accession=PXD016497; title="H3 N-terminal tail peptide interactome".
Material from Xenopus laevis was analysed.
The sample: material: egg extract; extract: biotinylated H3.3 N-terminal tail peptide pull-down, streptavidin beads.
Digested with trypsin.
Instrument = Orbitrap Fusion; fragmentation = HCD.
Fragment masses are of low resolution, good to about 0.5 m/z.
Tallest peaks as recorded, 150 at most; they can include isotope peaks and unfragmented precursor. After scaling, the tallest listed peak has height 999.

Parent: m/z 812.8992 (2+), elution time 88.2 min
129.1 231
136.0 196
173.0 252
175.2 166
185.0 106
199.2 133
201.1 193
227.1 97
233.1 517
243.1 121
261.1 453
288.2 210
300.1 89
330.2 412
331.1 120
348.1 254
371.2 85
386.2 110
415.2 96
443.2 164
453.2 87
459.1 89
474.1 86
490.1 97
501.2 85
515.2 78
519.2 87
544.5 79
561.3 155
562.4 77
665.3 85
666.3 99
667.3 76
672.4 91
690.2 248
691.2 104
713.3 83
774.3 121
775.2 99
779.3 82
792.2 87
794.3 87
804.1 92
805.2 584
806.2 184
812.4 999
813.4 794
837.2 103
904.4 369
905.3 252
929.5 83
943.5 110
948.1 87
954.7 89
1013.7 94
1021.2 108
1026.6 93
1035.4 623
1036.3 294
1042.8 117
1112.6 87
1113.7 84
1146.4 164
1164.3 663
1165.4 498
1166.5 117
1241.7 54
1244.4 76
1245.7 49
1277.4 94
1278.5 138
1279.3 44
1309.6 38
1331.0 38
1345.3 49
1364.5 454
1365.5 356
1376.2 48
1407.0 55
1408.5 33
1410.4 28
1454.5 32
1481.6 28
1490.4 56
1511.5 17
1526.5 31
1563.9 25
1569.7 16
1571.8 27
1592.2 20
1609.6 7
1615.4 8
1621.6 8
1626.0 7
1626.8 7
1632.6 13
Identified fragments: 175.2 y1 +R; 288.2 y2 +I; 474.1 y4 +GE; 561.3 y5 +S; 690.2 y6 +E; 805.2 y7 +D; 904.4 y8 +V; 453.2 y8²⁺; 1035.4 y9 +M; 1164.3 y10 +E; 1277.4 y11 +I; 1364.5 y12 +S; 1511.5 y13 +F; 261.1 b2 +LF; 348.1 b3 +S; 1146.4 y10-H2O; 243.1 b2-H2O; 330.2 b3-H2O; 443.2 b4-H2O; 233.1 a2; 1309.6 a12; 804.1 p-H2O²⁺; 691.2 y6 M+1; 806.2 y7 M+1; 905.3 y8 M+1; 1036.3 y9 M+1; 1165.4 y10 M+1; 1365.5 y12 M+1
Best hit: LFSIEMVDESGEIR
Match probability: 99%
Mods: none
Error: +1.5 ppm
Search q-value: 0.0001
Neutral mass: 1623.784 Da
Order not fixed by the main ion series: G11-E12